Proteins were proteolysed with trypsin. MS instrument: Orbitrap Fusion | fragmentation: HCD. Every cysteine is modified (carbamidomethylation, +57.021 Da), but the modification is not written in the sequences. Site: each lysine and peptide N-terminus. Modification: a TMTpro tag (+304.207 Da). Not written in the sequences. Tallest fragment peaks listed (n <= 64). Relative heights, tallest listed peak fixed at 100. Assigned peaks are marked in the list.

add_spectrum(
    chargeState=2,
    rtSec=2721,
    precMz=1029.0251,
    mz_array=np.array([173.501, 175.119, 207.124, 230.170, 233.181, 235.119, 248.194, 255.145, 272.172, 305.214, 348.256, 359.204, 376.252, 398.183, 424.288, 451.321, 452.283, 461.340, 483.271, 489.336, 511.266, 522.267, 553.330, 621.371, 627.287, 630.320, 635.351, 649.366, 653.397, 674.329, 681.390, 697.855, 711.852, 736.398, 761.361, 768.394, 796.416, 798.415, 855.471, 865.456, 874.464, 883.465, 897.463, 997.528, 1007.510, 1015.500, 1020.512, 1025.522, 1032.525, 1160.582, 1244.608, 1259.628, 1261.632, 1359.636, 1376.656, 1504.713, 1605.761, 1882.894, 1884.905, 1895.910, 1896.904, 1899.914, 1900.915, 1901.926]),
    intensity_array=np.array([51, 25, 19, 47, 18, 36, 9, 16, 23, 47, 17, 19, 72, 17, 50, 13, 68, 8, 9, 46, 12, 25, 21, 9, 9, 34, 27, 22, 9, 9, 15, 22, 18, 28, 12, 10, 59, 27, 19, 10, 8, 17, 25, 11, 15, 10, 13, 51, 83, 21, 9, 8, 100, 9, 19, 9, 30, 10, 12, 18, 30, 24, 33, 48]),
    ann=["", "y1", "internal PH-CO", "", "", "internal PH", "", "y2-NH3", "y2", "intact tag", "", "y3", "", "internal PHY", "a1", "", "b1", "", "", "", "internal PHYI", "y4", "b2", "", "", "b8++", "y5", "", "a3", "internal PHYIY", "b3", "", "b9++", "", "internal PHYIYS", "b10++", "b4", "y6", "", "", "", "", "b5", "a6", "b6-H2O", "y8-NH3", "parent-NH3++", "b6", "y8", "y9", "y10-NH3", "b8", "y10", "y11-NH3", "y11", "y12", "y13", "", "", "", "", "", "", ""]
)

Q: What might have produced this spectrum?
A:
- FTQDTQPHYIYSPR - almost certain, 99%

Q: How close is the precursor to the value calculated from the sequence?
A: Compared with the calculated m/z (1029.0242), the error amounts to +0.9 ppm.